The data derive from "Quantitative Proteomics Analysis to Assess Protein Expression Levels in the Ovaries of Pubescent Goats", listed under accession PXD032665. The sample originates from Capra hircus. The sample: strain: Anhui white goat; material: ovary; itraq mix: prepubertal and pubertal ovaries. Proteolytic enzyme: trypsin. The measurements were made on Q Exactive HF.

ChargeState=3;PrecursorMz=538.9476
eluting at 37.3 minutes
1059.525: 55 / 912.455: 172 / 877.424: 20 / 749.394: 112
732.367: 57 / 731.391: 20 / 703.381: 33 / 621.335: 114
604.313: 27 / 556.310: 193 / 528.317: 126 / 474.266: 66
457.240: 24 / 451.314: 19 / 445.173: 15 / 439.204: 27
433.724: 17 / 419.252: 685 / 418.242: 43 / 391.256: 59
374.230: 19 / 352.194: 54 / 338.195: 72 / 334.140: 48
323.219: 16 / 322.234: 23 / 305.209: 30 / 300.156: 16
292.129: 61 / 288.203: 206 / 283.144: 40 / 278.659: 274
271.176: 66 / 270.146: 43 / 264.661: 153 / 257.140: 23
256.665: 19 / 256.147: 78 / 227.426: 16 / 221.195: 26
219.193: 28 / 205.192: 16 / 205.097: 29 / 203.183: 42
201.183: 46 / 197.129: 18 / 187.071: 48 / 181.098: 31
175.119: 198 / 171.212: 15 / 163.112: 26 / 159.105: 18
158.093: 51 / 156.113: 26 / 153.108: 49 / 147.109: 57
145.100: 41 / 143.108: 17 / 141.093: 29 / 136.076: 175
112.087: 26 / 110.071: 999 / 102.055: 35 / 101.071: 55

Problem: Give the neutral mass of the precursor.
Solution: The calculation (m/z − 1.00728) × 3 returns 1613.821 Da.

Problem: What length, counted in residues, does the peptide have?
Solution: It contains 10 residues.

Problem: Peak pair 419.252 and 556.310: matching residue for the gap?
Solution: Measured gap 137.058 versus residue mass 137.059: a match to histidine (H).

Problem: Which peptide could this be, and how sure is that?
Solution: [iTRAQ8plex]-NHFYQFGEIR, probability 99%

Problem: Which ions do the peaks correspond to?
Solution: 101.071 [imm(Q)] | 102.055 [imm(E)] | 110.071 [imm(H)] | 112.087 [imm(R-NH3)] | 136.076 [imm(Y)] | 158.093 [y(1)-NH3] | 175.119 [y(1)] | 187.071 [internal GE] | 205.097 [internal FG] | 270.146 [b(2)-NH3 2+] | 271.176 [y(2)-NH3] | 278.659 [b(2) 2+] | 288.203 [y(2)] | 292.129 [internal YQ] | 300.156 [internal GEI] | 305.209 [whole tag] | 334.140 [internal FGE] | 352.194 [b(3) 2+] | 391.256 [a(1)] | 419.252 [b(1)] | 433.724 [b(4) 2+] | 457.240 [y(4)-NH3] | 474.266 [y(4)] | 528.317 [a(2)] | 556.310 [b(2)] | 604.313 [y(5)-NH3] | 621.335 [y(5)] | 703.381 [b(3)] | 731.391 [y(6)-H2O] | 732.367 [y(6)-NH3] | 749.394 [y(6)] | 912.455 [y(7)] | 1059.525 [y(8)]